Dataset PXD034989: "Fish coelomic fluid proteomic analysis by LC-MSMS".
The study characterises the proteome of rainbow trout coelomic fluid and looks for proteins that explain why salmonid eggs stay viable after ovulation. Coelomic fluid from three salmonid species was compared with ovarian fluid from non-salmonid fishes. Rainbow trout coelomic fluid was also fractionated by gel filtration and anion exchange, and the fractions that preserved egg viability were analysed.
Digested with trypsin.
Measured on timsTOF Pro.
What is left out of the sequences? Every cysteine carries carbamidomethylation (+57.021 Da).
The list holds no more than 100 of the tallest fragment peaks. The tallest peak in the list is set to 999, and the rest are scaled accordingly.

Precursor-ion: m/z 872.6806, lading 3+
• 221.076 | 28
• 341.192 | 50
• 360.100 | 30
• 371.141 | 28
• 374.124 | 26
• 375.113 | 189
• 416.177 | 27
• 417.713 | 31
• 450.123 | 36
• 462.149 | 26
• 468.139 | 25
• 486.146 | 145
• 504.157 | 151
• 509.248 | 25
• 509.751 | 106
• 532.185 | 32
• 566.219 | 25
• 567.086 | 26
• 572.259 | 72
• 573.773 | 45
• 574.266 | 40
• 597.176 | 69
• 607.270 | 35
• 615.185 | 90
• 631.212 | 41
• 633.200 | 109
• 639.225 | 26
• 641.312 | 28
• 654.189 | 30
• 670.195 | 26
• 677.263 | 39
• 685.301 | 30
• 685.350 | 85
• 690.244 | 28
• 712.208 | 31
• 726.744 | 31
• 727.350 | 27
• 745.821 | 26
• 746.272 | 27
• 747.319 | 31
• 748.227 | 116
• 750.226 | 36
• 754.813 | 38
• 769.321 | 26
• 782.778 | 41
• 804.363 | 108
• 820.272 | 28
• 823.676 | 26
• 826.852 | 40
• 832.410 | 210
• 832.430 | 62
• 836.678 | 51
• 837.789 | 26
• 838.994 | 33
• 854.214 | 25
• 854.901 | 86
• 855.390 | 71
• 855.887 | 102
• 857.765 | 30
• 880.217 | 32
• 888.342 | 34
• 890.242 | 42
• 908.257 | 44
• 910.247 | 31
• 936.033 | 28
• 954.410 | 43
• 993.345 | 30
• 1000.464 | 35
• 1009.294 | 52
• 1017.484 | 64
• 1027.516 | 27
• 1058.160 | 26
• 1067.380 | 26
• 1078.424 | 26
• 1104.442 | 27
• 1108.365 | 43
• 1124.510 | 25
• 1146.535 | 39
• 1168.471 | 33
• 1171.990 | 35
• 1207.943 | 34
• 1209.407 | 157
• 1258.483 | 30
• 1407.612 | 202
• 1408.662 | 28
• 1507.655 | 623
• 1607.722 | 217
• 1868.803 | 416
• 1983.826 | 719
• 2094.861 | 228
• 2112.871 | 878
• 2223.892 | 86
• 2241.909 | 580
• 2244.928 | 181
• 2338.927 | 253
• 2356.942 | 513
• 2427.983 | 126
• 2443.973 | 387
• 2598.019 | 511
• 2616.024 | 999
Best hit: DGSDEEDCTVTCTEGQFLCAHGK [high]
Chemical formula: C103H158N30O44S3
Calculated monoisotopic mass: 2615.0210 Da
Explained intensity: 68%
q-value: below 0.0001
Order not fixed by the main ion series: D1-G2, C12-T13, G15-Q16, C19-A20, H21-K23
Fragment annotation:
  341.192 y(3)
  572.259 y(5)
  685.350 y(6)
  832.410 y(7)
  1017.484 y(9)
  509.248 y(9)++
  1146.535 y(10)
  573.773 y(10)++
  1407.612 y(12)
  1607.722 y(14)
  804.363 y(14)++
  854.901 y(15)++
  1868.803 y(16)
  1983.826 y(17)
  2112.871 y(18)
  2241.909 y(19)
  2356.942 y(20)
  2443.973 y(21)
  375.113 b(4)
  504.157 b(5)
  633.200 b(6)
  748.227 b(7)
  908.257 b(8)
  1009.294 b(9)
  1108.365 b(10)
  1209.407 b(11)
  1000.464 y(9)-NH3
  745.821 y(13)-H2O++
  2094.861 y(18)-H2O
  2223.892 y(19)-H2O
  2338.927 y(20)-H2O
  486.146 b(5)-H2O
  615.185 b(6)-H2O
  890.242 b(8)-H2O
  2616.024 precursor
  416.177 internal-TEGQ